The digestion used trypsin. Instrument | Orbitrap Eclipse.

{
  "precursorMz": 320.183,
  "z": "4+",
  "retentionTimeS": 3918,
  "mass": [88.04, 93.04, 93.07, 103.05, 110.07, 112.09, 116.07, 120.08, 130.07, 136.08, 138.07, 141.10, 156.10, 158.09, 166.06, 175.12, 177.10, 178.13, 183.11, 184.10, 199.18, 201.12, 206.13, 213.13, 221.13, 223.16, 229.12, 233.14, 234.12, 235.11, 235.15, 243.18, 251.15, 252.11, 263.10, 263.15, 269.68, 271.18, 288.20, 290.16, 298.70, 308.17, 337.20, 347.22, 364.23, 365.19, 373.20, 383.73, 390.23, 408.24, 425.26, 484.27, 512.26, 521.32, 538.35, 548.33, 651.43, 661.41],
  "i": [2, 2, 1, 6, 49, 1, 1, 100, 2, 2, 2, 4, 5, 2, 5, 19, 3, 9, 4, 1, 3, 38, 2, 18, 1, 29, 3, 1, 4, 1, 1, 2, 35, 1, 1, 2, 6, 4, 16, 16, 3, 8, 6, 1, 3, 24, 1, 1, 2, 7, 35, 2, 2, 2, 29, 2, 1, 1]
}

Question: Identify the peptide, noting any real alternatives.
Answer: HLGGFDIIHLR
Conf.: 99%

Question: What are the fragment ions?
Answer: 175.12: y1, 288.20: y2, 425.26: y3, 213.13: y3 2+, 538.35: y4, 269.68: y4 2+, 651.43: y5, 383.73: y6 2+, 251.15: b2, 308.17: b3, 365.19: b4, 512.26: b5, 158.09: y1-NH3, 271.18: y2-NH3, 408.24: y3-NH3, 521.32: y4-NH3, 233.14: b2-H2O, 290.16: b3-H2O, 223.16: a2, 337.20: a4, 484.27: a5, 201.12: int. DI-CO, 229.12: int. DI, 235.11: int. FD-CO, 263.10: int. FD, 364.23: int. IIH, 88.04: immonium D, 110.07: immonium H, 112.09: immonium R-NH3, 120.08: immonium F